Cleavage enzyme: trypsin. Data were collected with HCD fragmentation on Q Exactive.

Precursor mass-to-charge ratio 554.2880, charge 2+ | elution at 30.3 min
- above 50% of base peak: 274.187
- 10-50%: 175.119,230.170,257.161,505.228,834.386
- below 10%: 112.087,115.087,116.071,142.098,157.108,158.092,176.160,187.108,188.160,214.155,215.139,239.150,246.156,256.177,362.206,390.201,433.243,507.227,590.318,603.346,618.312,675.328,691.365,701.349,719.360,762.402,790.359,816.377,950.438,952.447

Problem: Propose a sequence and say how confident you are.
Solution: {"(tmt)-C(cam)DLTDVR": 0.99}

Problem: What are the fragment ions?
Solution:
- 112.087: Imm-R-NH3
- 157.108: y1-H2O
- 158.092: y1-NH3
- 175.119: y1
- 215.139: int(LT)
- 230.170: whole tag
- 256.177: y2-H2O
- 257.161: y2-NH3
- 274.187: y2
- 362.206: a1
- 390.201: b1
- 505.228: b2
- 590.318: a3
- 603.346: y5
- 618.312: b3
- 691.365: a4
- 701.349: b4-H2O
- 719.360: b4
- 816.377: b5-H2O
- 834.386: b5

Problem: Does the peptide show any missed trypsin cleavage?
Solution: None were missed.

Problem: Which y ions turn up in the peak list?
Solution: y1, y2 and y5.